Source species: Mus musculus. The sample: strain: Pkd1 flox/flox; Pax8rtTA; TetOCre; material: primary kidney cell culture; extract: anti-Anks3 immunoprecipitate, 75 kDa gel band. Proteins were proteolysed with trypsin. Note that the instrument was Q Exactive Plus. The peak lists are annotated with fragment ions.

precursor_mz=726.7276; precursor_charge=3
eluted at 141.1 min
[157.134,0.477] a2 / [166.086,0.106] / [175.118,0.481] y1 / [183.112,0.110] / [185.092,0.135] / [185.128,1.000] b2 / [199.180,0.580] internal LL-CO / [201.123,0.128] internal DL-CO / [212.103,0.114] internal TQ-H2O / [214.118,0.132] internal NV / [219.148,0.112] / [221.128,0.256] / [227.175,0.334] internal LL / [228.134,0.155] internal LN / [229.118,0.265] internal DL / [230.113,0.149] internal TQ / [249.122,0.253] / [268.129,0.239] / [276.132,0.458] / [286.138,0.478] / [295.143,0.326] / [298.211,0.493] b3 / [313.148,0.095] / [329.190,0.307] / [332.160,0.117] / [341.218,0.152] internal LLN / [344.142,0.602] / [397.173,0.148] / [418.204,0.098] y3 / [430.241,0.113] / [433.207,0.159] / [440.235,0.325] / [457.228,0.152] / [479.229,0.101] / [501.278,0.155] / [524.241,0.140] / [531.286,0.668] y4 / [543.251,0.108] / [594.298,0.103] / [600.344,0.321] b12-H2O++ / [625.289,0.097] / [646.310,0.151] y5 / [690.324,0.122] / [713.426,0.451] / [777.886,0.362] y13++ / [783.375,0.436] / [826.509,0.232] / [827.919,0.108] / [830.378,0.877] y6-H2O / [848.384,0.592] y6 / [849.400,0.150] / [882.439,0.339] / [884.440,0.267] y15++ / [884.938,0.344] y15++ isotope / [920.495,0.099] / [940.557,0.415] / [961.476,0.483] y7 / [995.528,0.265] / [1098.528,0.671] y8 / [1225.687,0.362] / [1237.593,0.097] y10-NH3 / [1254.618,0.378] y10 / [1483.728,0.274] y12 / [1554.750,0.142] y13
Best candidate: LALLNVATQGVHLW[+15.9949]DLQDR
Estimated confidence: good
Competing matches: n/a
Mods: oxidation on W14
Elemental formula: C97H156N28O29
Matched intensity: 55%
Bonds covered: 13 of 18
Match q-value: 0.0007
Protein's organism: Mus musculus
Neutral mass: 2177.161 Da
Residues whose order the peaks leave open: L1-A2, N5-V6, T8-Q9, G10-V11, Q17-D18